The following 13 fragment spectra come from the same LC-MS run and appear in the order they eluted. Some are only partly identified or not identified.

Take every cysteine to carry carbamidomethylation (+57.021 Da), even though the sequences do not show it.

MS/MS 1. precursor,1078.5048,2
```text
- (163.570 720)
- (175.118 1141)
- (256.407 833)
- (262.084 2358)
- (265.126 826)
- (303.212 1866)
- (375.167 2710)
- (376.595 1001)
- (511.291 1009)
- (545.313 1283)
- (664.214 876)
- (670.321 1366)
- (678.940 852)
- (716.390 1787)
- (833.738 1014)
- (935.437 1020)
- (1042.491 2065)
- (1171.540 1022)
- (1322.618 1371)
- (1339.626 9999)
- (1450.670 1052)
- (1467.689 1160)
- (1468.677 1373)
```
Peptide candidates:
* M[Oxidation]NLSNLQPAEGSTHNQN[Deamidated]KR (50%)
* M[Oxidation]NLSNLQPAEGSTHN[Deamidated]QNKR (40%)
The fragments leave the site open.
Ions assigned (first sequence): 175.118: y1, 262.084: b2, 303.212: y2, 375.167: b3, 670.321: y12++, 1042.491: y9, 1171.540: b11, 1322.618: y12-NH3, 1339.626: y12, 1450.670: y13-NH3, 1467.689: y13

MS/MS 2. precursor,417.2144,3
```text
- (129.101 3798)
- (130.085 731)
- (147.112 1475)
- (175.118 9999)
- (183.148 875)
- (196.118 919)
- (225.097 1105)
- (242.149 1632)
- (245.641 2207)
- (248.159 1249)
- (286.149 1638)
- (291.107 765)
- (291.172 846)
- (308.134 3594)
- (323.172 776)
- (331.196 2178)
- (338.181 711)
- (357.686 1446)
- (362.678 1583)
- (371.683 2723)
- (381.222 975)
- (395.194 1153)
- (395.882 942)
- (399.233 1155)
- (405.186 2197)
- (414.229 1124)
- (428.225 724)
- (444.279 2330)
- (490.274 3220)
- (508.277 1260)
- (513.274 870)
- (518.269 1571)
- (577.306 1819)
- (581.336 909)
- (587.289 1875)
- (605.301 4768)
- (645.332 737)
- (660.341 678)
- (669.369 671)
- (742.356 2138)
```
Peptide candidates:
* REPISHIM[Oxidation]TK + a sodium ion in place of a proton (+21.982 Da) (site open) (90%)
Ions assigned: 129.101: y1-H2O, 130.085: y1-NH3, 147.112: y1, 225.097: internal SH, 245.641: y4-H2O++, 248.159: y2, 291.107: b2-NH3, 291.172: y5-CH4SO++, 308.134: b2, 323.172: y5++, 331.196: y3-CH4SO, 338.181: internal ISH, 357.686: y6-H2O++, 362.678: b6-H2O++, 371.683: b6++, 395.194: y3, 395.882: p-CH4SO+++, 405.186: b3, 414.229: y7-H2O++, 428.225: b7++, 444.279: y4-CH4SO, 490.274: y4-H2O, 508.277: y4, 518.269: b4, 577.306: a5, 581.336: y5-CH4SO, 587.289: b5-H2O, 605.301: b5, 645.332: y5, 742.356: b6

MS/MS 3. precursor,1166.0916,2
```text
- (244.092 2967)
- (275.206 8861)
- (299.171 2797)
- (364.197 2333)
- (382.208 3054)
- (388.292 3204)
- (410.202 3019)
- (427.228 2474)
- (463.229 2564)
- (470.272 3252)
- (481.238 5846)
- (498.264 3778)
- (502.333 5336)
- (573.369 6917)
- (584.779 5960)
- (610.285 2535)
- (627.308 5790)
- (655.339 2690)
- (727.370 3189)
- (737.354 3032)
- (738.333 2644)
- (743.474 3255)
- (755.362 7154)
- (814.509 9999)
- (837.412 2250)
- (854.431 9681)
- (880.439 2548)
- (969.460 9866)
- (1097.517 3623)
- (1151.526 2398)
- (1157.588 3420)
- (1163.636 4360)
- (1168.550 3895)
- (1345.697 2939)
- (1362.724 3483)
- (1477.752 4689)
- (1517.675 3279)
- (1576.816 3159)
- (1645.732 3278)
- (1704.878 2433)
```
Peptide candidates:
* [Delta:H(2)C(2)]-KGTNAEGAVDQASFDAGIANIKK (85%)
Ions assigned: 244.092: internal DQ, 275.206: y2, 299.171: internal IAN, 388.292: y3, 410.202: b4-NH3, 427.228: b4, 470.272: a5, 481.238: b5-NH3, 498.264: b5, 502.333: y4, 573.369: y5, 584.779: b12++, 610.285: b6-NH3, 627.308: b6, 727.370: a8, 737.354: b8-H2O, 738.333: b8-NH3, 743.474: y7, 755.362: b8, 814.509: y8, 837.412: b9-NH3, 854.431: b9, 969.460: b10, 1097.517: b11, 1151.526: b12-NH3, 1157.588: p-NH3++, 1163.636: y11, 1168.550: b12, 1345.697: y13-NH3, 1362.724: y13, 1477.752: y14, 1517.675: b15, 1576.816: y15, 1645.732: b17, 1704.878: y17

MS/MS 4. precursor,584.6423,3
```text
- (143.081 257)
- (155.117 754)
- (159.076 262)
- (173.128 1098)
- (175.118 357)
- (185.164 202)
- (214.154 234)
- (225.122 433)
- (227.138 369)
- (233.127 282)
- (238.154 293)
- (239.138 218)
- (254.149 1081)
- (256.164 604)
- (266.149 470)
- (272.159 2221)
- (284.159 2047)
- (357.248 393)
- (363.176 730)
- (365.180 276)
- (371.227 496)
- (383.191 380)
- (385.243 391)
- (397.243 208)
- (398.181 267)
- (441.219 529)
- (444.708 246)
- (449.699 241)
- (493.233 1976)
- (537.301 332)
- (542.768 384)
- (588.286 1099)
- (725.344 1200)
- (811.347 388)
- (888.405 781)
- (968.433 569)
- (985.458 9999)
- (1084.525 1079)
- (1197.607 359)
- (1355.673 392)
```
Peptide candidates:
* [Acetyl]-IQISALVPYHFHER (85%)
Ions assigned: 159.076: internal SA, 175.118: y1, 254.149: internal ISA-H2O, 256.164: a2, 266.149: b2-H2O, 272.159: internal ISA, 284.159: b2, 363.176: y5++, 371.227: internal SALV, 385.243: internal ISAL, 397.243: b3, 398.181: internal PYH, 441.219: y3, 444.708: y6++, 493.233: y7++, 537.301: b5-H2O, 542.768: y8++, 588.286: y4, 725.344: y5, 811.347: internal PYHFHE, 888.405: y6, 968.433: y7-NH3, 985.458: y7, 1084.525: y8, 1197.607: y9, 1355.673: y11

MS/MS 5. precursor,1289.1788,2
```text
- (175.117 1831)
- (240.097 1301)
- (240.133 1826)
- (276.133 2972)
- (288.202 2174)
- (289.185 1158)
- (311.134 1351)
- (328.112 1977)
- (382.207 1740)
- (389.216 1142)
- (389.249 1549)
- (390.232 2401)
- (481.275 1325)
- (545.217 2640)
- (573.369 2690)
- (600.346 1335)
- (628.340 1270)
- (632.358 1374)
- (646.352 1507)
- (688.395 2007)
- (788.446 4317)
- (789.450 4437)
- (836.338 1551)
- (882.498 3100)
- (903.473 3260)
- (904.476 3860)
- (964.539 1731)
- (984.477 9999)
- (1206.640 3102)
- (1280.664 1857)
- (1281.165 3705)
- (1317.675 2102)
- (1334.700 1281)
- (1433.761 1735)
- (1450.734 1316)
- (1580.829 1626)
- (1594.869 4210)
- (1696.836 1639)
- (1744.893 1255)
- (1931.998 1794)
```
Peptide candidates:
* EKGFALPAVNVTGSSTIN[Deamidated]GVLETAAK picked at isotope +2 (60%)
Ions assigned: 240.133: b2-H2O, 276.133: internal GFA, 289.185: y3, 382.207: internal PAVN, 389.216: internal GFAL, 390.232: y4, 481.275: internal PAVNV, 628.340: b6-H2O, 632.358: y6, 646.352: b6, 788.446: y8, 789.450: y8 iso1, 903.473: y9, 904.476: y9 iso1, 1744.893: y18-NH3

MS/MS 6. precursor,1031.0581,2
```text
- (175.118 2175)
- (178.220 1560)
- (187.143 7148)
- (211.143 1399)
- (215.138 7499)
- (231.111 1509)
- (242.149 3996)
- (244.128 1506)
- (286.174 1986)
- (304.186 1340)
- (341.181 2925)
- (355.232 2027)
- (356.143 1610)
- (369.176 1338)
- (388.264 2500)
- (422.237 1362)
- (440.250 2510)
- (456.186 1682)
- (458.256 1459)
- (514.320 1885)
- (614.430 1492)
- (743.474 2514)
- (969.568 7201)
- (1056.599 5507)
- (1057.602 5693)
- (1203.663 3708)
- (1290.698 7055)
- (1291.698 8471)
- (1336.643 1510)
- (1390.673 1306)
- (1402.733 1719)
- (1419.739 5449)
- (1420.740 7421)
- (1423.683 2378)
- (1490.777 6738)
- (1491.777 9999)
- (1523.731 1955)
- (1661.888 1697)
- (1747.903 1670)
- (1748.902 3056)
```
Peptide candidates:
* TIVSGIAESFSPEEIIGK[Dimethyl]R (85%)
Ions assigned: 175.118: y1, 187.143: a2, 215.138: b2, 242.149: internal GIA, 244.128: internal VSG, 356.143: internal PEE, 388.264: y3, 440.250: b5-H2O, 458.256: b5, 614.430: y5, 743.474: y6, 969.568: y8, 1056.599: y9, 1057.602: y9 iso1, 1203.663: y10, 1290.698: y11, 1291.698: y11 iso1, 1419.739: y12, 1420.740: y12 iso1, 1490.777: y13, 1491.777: y13 iso1, 1747.903: y16, 1748.902: y16 iso1

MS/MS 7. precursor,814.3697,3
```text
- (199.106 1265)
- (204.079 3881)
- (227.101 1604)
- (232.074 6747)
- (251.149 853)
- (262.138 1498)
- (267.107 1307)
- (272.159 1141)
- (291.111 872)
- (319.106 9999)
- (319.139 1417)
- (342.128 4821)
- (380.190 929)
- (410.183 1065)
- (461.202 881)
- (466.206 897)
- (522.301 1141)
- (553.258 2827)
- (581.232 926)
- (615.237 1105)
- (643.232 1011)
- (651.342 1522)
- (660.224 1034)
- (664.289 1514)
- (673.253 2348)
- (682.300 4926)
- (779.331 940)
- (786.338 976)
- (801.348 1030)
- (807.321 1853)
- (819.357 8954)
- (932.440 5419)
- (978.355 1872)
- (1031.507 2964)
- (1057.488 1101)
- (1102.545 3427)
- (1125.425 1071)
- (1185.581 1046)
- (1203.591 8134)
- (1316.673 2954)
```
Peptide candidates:
* [Carbamyl]-MGSPEDFGNFITAVIHEGSFDK (90%)
Ions assigned: 199.106: internal PE-CO, 204.079: a2, 227.101: internal PE, 232.074: b2, 251.149: internal IH, 262.138: y2, 267.107: internal HE, 272.159: internal TAV, 291.111: a3, 319.106: b3, 319.139: internal FGN, 342.128: internal PED, 380.190: internal IHE, 410.183: y7++, 466.206: internal FGNF, 553.258: y5, 660.224: b6, 664.289: y6-H2O, 682.300: y6, 801.348: y7-H2O, 819.357: y7, 932.440: y8, 978.355: b9, 1031.507: y9, 1102.545: y10, 1125.425: b10, 1185.581: y11-H2O, 1203.591: y11, 1316.673: y12

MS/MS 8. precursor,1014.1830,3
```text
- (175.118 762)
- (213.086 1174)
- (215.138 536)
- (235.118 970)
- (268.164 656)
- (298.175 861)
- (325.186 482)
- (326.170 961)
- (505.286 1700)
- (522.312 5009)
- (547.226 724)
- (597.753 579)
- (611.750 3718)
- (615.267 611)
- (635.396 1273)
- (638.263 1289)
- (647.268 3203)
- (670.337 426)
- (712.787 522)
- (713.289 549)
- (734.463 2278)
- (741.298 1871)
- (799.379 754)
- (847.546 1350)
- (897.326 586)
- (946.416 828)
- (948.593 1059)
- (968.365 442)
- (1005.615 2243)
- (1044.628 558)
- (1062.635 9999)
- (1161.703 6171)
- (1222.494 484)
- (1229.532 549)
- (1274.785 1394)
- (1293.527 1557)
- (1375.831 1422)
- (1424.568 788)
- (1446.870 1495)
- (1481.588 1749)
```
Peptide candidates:
* [Acetyl]-EGISKEEMM[Oxidation]EAMGIATLVGGTIVIPHLR (50%)
* [Acetyl]-EGISKEEM[Oxidation]MEAMGIATLVGGTIVIPHLR (5%)
The fragments leave the site open.
Ions assigned (first sequence): 175.118: y1, 215.138: internal TL, 235.118: internal PH, 505.286: y4-NH3, 522.312: y4, 547.226: b9++, 611.750: b10++, 635.396: y5, 638.263: b11-H2O++, 647.268: b11++, 712.787: b12++, 713.289: b12++ iso1, 734.463: y6, 741.298: b13++, 847.546: y7, 946.416: b8, 948.593: y8, 1005.615: y9, 1044.628: y10-H2O, 1062.635: y10, 1161.703: y11, 1222.494: b10, 1229.532: b11-CH4SO, 1274.785: y12, 1293.527: b11, 1375.831: y13, 1424.568: b12, 1446.870: y14, 1481.588: b13

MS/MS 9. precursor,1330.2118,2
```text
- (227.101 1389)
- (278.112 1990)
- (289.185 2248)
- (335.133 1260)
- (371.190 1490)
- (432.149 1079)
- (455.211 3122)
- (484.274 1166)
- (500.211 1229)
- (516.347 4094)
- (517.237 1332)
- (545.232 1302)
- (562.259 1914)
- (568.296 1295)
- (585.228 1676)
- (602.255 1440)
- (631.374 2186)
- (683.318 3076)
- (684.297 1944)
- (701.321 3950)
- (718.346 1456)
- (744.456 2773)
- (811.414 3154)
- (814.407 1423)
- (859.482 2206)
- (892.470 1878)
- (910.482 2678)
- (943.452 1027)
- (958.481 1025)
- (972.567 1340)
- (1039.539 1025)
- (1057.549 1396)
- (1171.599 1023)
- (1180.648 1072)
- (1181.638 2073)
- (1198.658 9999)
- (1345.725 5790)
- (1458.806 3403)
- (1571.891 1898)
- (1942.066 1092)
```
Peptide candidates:
* GNYNLGVLEQIIFPEIDIDK[Dimethyl]VNK (40%)
* GNYNLGVLEQIIFPEIDIDKVNK[Dimethyl] (30%)
The fragments leave the site open.
Ions assigned (first sequence): 227.101: internal PE, 278.112: internal NY, 335.133: b3, 371.190: internal LEQ, 432.149: b4-NH3, 455.211: internal PEID, 484.274: internal LEQI, 516.347: y4, 545.232: b5-NH3, 562.259: b5, 568.296: internal PEIDI, 602.255: b6-NH3, 631.374: y5, 683.318: internal PEIDID, 701.321: b7-NH3, 718.346: b7, 744.456: y6, 814.407: b8-NH3, 859.482: y7, 943.452: b9-NH3, 972.567: y8, 1180.648: y10-H2O, 1181.638: y10-NH3, 1198.658: y10, 1345.725: y11, 1458.806: y12, 1571.891: y13, 1942.066: y16

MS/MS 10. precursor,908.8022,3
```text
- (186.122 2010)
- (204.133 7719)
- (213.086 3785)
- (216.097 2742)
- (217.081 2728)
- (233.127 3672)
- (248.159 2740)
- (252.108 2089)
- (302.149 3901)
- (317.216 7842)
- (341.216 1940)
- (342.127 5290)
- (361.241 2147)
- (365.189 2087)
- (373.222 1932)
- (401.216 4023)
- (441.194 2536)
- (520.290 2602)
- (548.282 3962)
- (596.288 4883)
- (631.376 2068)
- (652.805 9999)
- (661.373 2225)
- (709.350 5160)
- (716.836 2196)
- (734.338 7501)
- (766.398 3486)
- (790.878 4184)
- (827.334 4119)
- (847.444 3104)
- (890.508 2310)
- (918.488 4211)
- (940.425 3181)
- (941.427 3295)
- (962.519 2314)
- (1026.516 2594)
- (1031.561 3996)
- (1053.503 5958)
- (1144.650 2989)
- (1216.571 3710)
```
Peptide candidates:
* YPN[Deamidated]EVQEELLHNLLLASENTVIGK (50%)
* YPNEVQEELLHN[Deamidated]LLLASENTVIGK (20%)
* YPNEVQ[Deamidated]EELLHNLLLASENTVIGK (10%)
The fragments leave the site open.
Ions assigned (first sequence): 186.122: y2-H2O, 204.133: y2, 233.127: a2, 317.216: y3, 341.216: internal NLL, 342.127: internal PN[Deamidated]E, 365.189: internal LHN, 441.194: internal PN[Deamidated]EV, 631.376: y6, 734.338: b12++, 790.878: b13++, 847.444: y8, 918.488: y9, 1031.561: y10, 1144.650: y11, 1216.571: b10

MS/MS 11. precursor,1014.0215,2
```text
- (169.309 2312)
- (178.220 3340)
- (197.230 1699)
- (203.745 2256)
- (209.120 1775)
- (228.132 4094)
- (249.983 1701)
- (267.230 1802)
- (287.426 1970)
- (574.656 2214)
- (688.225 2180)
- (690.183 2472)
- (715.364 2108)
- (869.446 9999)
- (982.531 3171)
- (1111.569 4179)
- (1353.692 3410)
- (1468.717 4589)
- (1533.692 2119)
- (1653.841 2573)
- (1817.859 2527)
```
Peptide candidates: no reliable match

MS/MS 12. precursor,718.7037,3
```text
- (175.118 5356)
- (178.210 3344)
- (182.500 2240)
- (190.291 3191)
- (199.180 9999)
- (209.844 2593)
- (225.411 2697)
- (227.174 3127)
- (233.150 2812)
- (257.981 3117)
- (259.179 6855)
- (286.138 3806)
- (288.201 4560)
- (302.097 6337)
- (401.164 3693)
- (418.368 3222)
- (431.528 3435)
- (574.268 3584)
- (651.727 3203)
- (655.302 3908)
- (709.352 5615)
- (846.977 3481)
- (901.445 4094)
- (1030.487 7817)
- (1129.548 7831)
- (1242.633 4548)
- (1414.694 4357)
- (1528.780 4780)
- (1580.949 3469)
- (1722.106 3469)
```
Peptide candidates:
* IIDEGVLGDLVEAE[Methyl]IHFDR (35%)
Ions assigned: 175.118: y1, 199.180: a2, 227.174: b2, 286.138: internal EGV, 302.097: internal DEG, 401.164: internal DEGV, 574.268: y4, 901.445: y7, 1030.487: y8, 1129.548: y9, 1242.633: y10, 1414.694: y12

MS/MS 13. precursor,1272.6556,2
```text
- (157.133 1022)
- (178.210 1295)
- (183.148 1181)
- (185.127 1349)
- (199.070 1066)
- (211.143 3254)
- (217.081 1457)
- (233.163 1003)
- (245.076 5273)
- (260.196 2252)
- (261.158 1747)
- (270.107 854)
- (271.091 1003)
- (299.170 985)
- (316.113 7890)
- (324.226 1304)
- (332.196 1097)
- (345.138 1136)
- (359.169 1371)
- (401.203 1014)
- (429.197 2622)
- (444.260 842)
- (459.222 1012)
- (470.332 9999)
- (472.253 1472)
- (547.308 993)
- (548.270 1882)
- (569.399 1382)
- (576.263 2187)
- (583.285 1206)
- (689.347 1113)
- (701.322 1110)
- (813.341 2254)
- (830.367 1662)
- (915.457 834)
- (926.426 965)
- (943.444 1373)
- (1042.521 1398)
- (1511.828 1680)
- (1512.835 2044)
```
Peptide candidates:
* N[Deamidated]EAIFLSEQPFNLNDEIVPLIK (85%)
Ions assigned: 157.133: internal AI-CO, 183.148: internal PL-CO, 185.127: internal AI, 211.143: internal PL, 217.081: a2, 233.163: internal IF-CO, 245.076: b2, 260.196: y2, 261.158: internal IF, 316.113: b3, 324.226: internal PLI, 332.196: internal AIF, 345.138: internal SEQ, 359.169: internal PFN, 401.203: a4, 429.197: b4, 470.332: y4, 472.253: internal PFNL, 548.270: a5, 569.399: y5, 576.263: b5, 689.347: b6, 701.322: internal PFNLND, 1511.828: y13, 1512.835: y13 iso1

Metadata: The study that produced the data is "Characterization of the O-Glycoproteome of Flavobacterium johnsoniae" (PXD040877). This one is from Flavobacterium johnsoniae UW101. The sample: strain: UW101; material: soluble fraction; extract: SDS-PAGE gel bands, trypsin digest. Proteins were proteolysed with trypsin. The mass spectrometer was Orbitrap Fusion Lumos.